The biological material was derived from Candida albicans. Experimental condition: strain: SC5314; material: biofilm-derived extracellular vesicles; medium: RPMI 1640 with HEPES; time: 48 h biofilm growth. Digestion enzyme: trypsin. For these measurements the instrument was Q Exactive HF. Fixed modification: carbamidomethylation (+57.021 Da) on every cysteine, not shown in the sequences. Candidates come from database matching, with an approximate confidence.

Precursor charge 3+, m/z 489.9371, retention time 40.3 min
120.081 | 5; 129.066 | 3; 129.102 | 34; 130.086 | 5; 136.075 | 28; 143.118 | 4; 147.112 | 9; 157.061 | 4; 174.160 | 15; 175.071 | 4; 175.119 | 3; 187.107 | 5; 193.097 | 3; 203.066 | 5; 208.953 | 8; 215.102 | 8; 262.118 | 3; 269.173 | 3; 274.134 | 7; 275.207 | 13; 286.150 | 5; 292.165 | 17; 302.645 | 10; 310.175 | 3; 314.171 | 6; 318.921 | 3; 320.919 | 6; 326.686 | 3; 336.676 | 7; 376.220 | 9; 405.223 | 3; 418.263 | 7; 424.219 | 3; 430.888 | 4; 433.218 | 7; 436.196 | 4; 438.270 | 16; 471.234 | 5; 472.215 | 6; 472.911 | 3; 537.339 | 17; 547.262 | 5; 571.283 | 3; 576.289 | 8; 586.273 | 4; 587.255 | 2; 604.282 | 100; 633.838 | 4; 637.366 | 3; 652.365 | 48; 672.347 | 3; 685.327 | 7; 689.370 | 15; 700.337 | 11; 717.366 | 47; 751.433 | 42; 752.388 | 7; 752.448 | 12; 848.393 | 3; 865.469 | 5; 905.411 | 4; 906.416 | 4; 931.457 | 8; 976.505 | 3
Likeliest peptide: REFNGLVDVYKK
Assignment confidence: 99%
Next best: none
Mass error: +0.9 ppm
Matched intensity: 76%
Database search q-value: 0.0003
Protein: ADP/ATP translocase (PET9, Q5A516)
Position in protein: 151-162
Neutral mass: 1466.789 Da
Marked peaks:
120.081 | 5 [imm F]; 129.066 | 3 [n/a]; 129.102 | 34 [y1-H2O]; 130.086 | 5 [y1-NH3]; 136.075 | 28 [imm Y]; 143.118 | 4 [n/a]; 147.112 | 9 [y1]; 157.061 | 4 [n/a]; 174.160 | 15 [n/a]; 175.071 | 4 [n/a]; 175.119 | 3 [n/a]; 187.107 | 5 [internal VD-CO]; 193.097 | 3 [n/a]; 203.066 | 5 [n/a]; 208.953 | 8 [n/a]; 215.102 | 8 [internal VD]; 262.118 | 3 [internal FN]; 269.173 | 3 [y4(2+)]; 274.134 | 7 [b4(2+)]; 275.207 | 13 [y2]; 286.150 | 5 [b2]; 292.165 | 17 [internal YK]; 302.645 | 10 [b5(2+)]; 310.175 | 3 [n/a]; 314.171 | 6 [internal VDV]; 318.921 | 3 [n/a]; 320.919 | 6 [n/a]; 326.686 | 3 [y5(2+)]; 336.676 | 7 [n/a]; 376.220 | 9 [y6(2+)]; 405.223 | 3 [a3]; 418.263 | 7 [n/a]; 424.219 | 3 [n/a]; 430.888 | 4 [n/a]; 433.218 | 7 [b3]; 436.196 | 4 [n/a]; 438.270 | 16 [y3]; 471.234 | 5 [n/a]; 472.215 | 6 [n/a]; 472.911 | 3 [n/a]; 537.339 | 17 [y4]; 547.262 | 5 [b4]; 571.283 | 3 [n/a]; 576.289 | 8 [a5]; 586.273 | 4 [b5-H2O]; 587.255 | 2 [b5-NH3]; 604.282 | 100 [b5]; 633.838 | 4 [n/a]; 637.366 | 3 [n/a]; 652.365 | 48 [y5]; 672.347 | 3 [n/a]; 685.327 | 7 [n/a]; 689.370 | 15 [a6]; 700.337 | 11 [b6-NH3]; 717.366 | 47 [b6]; 751.433 | 42 [y6]; 752.388 | 7 [n/a]; 752.448 | 12 [n/a]; 848.393 | 3 [n/a]; 865.469 | 5 [n/a]; 905.411 | 4 [n/a]; 906.416 | 4 [n/a]; 931.457 | 8 [b8]; 976.505 | 3 [n/a]